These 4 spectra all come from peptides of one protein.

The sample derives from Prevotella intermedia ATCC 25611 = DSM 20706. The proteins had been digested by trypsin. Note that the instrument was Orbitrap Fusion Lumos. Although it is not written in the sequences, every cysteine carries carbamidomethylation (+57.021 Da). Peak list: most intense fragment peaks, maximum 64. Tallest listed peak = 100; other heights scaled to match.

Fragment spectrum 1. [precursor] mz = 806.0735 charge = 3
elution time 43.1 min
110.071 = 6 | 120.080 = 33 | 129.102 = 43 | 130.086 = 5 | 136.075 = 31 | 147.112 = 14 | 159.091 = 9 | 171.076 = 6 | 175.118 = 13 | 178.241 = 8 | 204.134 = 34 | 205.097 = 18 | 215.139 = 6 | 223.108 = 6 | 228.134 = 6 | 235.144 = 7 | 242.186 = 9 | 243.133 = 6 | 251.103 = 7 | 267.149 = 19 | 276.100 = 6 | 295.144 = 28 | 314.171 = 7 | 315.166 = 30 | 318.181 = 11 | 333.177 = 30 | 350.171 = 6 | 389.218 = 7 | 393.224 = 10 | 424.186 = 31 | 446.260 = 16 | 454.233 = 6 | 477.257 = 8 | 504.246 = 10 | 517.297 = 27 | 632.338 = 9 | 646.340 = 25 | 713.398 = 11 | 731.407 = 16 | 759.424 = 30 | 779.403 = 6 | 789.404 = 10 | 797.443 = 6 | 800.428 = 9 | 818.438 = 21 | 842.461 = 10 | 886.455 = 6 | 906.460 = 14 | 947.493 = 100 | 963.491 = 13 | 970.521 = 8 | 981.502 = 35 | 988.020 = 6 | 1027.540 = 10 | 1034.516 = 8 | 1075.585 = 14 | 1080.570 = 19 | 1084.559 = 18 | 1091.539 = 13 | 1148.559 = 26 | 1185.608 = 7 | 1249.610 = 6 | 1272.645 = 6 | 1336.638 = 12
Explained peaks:
m/z 147.112: y1
m/z 204.134: y2
m/z 333.177: y3
m/z 446.260: y4
m/z 517.297: y5
m/z 646.340: y6
m/z 759.424: y7
m/z 906.460: y8
m/z 1034.516: y10
m/z 1091.539: y11
m/z 1148.559: y12
m/z 1249.610: y13
m/z 1336.638: y14
m/z 205.097: b2
m/z 318.181: b3
m/z 389.218: b4
m/z 504.246: b5
m/z 632.338: b6
m/z 731.407: b7
m/z 818.438: b8
m/z 981.502: b9
m/z 1080.570: b10
m/z 129.102: y1-H2O
m/z 130.086: y1-NH3
m/z 315.166: y3-H2O
m/z 842.461: y8-CH4SO
m/z 970.521: y10-CH4SO
m/z 1027.540: y11-CH4SO
m/z 1084.559: y12-CH4SO
m/z 1185.608: y13-CH4SO
m/z 1272.645: y14-CH4SO
m/z 713.398: b7-H2O
m/z 800.428: b8-H2O
m/z 963.491: b9-H2O
m/z 215.139: internal LE-CO
m/z 223.108: internal SY-CO
m/z 243.133: internal LE
m/z 251.103: internal SY
m/z 276.100: internal GAM(ox)
m/z 314.171: internal LEA
m/z 350.171: internal VSY
m/z 120.080: immonium F
m/z 136.075: immonium Y
What it could be: {"FGLADKVSYVSTGGGAM(ox)LEAIEGK": "very high"}
Another precursor seems to contribute: FFELKPAATVDAFR (2+, m/z 806.43): y1 175.118, b2 295.144, y3 393.224, b3 424.186, y7 779.403, y9 947.493, y10 1075.585

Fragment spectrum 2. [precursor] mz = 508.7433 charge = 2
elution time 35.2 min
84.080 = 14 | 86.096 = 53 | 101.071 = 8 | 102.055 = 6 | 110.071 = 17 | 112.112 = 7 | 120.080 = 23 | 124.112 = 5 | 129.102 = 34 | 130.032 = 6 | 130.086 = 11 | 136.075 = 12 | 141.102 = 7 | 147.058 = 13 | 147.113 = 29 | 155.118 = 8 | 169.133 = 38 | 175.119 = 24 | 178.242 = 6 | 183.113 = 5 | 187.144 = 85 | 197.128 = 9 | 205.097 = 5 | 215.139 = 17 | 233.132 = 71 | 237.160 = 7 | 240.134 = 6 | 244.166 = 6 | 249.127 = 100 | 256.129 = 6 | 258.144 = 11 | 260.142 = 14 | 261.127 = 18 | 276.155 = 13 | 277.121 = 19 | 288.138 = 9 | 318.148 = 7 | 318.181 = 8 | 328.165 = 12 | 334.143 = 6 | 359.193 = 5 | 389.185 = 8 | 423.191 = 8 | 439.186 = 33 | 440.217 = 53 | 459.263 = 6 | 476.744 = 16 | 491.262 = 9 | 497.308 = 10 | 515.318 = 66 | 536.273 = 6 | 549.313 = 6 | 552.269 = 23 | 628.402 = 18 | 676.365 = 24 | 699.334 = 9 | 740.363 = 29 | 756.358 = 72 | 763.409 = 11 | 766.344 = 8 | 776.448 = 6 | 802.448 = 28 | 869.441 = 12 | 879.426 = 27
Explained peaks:
m/z 147.113: y1
m/z 276.155: y2
m/z 423.191: y3
m/z 536.273: y4
m/z 699.334: y5
m/z 756.358: y6
m/z 869.441: y7
m/z 261.127: b2
m/z 318.148: b3
m/z 129.102: y1-H2O
m/z 130.086: y1-NH3
m/z 258.144: y2-H2O
m/z 359.193: y3-CH4SO
m/z 197.128: b2-CH4SO
m/z 233.132: a2
m/z 476.744: prec-CH4SO²⁺
m/z 84.080: immonium K-NH3
m/z 86.096: immonium L/I
m/z 102.055: immonium E
m/z 136.075: immonium Y
What it could be: {"M(ox)LGYLM(ox)EK": "very high"}

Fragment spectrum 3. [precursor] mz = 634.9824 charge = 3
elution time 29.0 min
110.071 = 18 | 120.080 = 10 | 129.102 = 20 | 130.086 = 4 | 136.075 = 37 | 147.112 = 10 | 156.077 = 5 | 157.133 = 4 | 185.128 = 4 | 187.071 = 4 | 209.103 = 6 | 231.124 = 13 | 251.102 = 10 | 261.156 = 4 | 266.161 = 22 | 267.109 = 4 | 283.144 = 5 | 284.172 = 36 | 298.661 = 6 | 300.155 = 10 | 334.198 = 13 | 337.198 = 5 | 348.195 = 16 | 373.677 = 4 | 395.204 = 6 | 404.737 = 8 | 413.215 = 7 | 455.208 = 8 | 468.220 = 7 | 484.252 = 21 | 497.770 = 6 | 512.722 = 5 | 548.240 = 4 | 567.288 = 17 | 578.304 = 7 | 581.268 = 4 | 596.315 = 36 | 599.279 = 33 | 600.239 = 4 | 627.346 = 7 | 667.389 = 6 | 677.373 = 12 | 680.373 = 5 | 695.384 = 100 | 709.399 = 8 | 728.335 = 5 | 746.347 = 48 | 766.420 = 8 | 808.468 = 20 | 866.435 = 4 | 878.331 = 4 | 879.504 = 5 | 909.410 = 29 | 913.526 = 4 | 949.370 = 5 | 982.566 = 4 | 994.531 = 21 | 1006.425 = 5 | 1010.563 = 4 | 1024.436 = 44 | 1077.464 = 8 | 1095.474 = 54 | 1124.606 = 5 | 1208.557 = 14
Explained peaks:
m/z 147.112: y1
m/z 284.172: y2
m/z 413.215: y3
m/z 484.252: y4
m/z 599.279: y5
m/z 746.347: y6
m/z 373.677: y6²⁺
m/z 909.410: y7
m/z 455.208: y7²⁺
m/z 1024.436: y8
m/z 512.722: y8²⁺
m/z 1095.474: y9
m/z 548.240: y9²⁺
m/z 1208.557: y10
m/z 266.161: b2
m/z 337.198: b3
m/z 596.315: b6
m/z 298.661: b6²⁺
m/z 695.384: b7
m/z 348.195: b7²⁺
m/z 808.468: b8
m/z 404.737: b8²⁺
m/z 879.504: b9
m/z 994.531: b10
m/z 497.770: b10²⁺
m/z 129.102: y1-H2O
m/z 130.086: y1-NH3
m/z 395.204: y3-H2O
m/z 581.268: y5-H2O
m/z 728.335: y6-H2O
m/z 1006.425: y8-H2O
m/z 1077.464: y9-H2O
m/z 578.304: b6-H2O
m/z 677.373: b7-H2O
m/z 667.389: a7
m/z 157.133: internal IA-CO
m/z 185.128: internal IA
m/z 187.071: internal AD
m/z 209.103: internal HA
m/z 267.109: internal EH
m/z 300.155: internal IAD
m/z 110.071: immonium H
m/z 120.080: immonium F
m/z 136.075: immonium Y
What it could be: {"KHASTAVIADYFDAEHK": "very high"}

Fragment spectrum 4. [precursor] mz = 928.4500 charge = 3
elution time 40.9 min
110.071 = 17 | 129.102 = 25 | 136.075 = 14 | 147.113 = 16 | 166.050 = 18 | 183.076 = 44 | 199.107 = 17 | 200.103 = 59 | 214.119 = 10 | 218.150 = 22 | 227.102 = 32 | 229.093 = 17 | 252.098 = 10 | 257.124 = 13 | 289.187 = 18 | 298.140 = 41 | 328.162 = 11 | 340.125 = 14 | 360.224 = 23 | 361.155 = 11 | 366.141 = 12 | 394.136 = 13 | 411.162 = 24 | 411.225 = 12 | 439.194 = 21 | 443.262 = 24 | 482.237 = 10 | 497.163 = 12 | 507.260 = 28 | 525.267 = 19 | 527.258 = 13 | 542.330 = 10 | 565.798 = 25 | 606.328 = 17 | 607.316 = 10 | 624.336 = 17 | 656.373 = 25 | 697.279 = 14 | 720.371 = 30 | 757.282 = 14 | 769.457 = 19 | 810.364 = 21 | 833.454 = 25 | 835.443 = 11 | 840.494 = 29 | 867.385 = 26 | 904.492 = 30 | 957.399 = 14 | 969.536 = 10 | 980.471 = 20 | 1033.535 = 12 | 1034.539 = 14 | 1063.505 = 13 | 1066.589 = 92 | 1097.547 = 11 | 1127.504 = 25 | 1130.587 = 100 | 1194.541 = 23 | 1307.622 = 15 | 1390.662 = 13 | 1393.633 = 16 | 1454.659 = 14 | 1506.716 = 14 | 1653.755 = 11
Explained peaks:
m/z 147.113: y1
m/z 218.150: y2
m/z 289.187: y3
m/z 360.224: y4
m/z 507.260: y5
m/z 606.328: y6
m/z 720.371: y7
m/z 833.454: y8
m/z 904.492: y9
m/z 1033.535: y10
m/z 1130.587: y11
m/z 565.798: y11²⁺
m/z 200.103: b2
m/z 257.124: b3
m/z 527.258: b6
m/z 1034.539: b11
m/z 1393.633: b14
m/z 1506.716: b15
m/z 1653.755: b16
m/z 129.102: y1-H2O
m/z 443.262: y5-CH4SO
m/z 542.330: y6-CH4SO
m/z 656.373: y7-CH4SO
m/z 769.457: y8-CH4SO
m/z 840.494: y9-CH4SO
m/z 969.536: y10-CH4SO
m/z 1066.589: y11-CH4SO
m/z 183.076: b2-NH3
m/z 411.162: b5-NH3
m/z 199.107: internal PE-CO
m/z 214.119: internal NV
m/z 227.102: internal PE
m/z 229.093: internal GGN
m/z 298.140: internal PEA
m/z 328.162: internal GGNV
m/z 361.155: internal NVM(ox)
m/z 411.225: internal PEAL
m/z 497.163: internal HEDD
m/z 525.267: internal PEALN
m/z 624.336: internal PEALNV
m/z 110.071: immonium H
What it could be: {"AQGGNVGLSLHEDDLM(ox)PEALNVM(ox)AAAK": "very high"}

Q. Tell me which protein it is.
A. Phosphoglycerate kinase (pgk, A0A2D3L615).

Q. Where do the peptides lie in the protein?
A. KHASTAVIADYFDAEHK (169-185), MLGYLMEK (186-193), AQGGNVGLSLHEDDLMPEALNVMAAAK (248-274), FGLADKVSYVSTGGGAMLEAIEGK (383-406).

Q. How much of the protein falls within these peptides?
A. 76 of 416 amino acid residues (18%).